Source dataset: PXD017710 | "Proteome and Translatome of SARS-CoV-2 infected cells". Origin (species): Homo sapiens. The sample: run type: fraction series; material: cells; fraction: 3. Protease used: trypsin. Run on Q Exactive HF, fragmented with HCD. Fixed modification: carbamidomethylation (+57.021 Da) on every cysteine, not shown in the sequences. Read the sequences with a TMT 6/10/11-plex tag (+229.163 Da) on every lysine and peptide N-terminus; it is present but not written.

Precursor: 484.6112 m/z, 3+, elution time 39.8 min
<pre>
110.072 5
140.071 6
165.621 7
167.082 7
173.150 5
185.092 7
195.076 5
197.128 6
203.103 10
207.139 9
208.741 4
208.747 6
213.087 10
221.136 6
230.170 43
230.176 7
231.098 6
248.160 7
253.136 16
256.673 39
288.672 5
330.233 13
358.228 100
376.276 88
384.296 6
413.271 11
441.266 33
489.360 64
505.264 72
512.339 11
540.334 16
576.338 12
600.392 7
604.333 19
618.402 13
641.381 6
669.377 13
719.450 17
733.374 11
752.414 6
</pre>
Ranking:
1. QM[+15.9949]VETELK, 99%
Modifications: oxidation on M2; Calculated monoisotopic mass: 1450.8107 Da; Intensity explained: 75%; Backbone bonds with an ion: 7 of 7; Organism: Homo sapiens
Assigned peaks: 358.228 b1, 376.276 y1, 505.264 b2, 489.360 y2, 230.170 intact tag, 441.266 b2-CH4SO, 604.333 b3, 719.450 y4, 540.334 b3-CH4SO, 330.233 a1, 618.402 y3, 669.377 b4-CH4SO, 576.338 a3, 733.374 b4, 213.087 internal ET-H2O, 203.103 internal ET-CO, 600.392 y3-H2O, 231.098 internal ET